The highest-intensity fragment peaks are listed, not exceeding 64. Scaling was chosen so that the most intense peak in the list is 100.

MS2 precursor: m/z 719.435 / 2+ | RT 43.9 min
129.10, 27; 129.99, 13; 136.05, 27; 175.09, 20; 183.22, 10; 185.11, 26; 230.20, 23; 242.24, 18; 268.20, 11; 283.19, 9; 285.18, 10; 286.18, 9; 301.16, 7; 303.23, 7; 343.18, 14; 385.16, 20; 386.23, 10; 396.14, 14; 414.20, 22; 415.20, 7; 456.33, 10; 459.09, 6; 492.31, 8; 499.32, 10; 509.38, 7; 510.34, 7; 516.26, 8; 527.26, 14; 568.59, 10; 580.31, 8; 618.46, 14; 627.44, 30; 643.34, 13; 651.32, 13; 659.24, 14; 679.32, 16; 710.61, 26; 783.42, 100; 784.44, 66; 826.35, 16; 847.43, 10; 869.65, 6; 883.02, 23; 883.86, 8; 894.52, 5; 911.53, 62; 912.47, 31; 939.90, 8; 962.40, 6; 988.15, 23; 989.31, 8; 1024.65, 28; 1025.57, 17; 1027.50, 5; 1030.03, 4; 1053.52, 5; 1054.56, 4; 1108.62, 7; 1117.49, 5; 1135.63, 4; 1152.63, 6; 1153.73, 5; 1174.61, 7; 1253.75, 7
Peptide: LATQLKGPIMPIR - 99%
Elemental formula: C65H116N18O16S; Backbone bonds with an ion: 8 of 12; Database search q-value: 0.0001; Source protein: 60S ribosomal protein L13 (rpl13.S, Q6DJN5); Protein positions: 146-158; Observed mass: 1436.855 Da
Fragment matches: {"y1": 175.09, "y3": 385.16, "y4": 516.26, "y7": 783.42, "y8": 911.53, "y8++": 456.33, "y9": 1024.65, "y10": 1152.63, "y11": 1253.75, "y11++": 627.44, "b2": 185.11, "b3": 286.18, "b4": 414.20, "b5": 527.26, "b10": 1053.52, "y10-NH3": 1135.63, "y11-H2O++": 618.46, "b3-H2O": 268.20, "b4-H2O": 396.14, "b5-H2O": 509.38, "a5": 499.32, "precursor-H2O++": 710.61, "b4 iso1": 415.20, "y7 iso1": 784.44, "y8 iso1": 912.47, "y9 iso1": 1025.57, "b10 iso1": 1054.56, "y10 iso1": 1153.73}

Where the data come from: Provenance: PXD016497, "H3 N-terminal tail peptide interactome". Taxon: Xenopus laevis. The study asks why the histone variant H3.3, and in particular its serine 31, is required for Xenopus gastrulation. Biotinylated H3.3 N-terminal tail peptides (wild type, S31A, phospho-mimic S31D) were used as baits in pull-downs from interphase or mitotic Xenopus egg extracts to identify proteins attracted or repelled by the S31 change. Digested with trypsin. Instrument used: Orbitrap Fusion. Fragmentation used: HCD. Fragment m/z values are accurate only to about 0.5.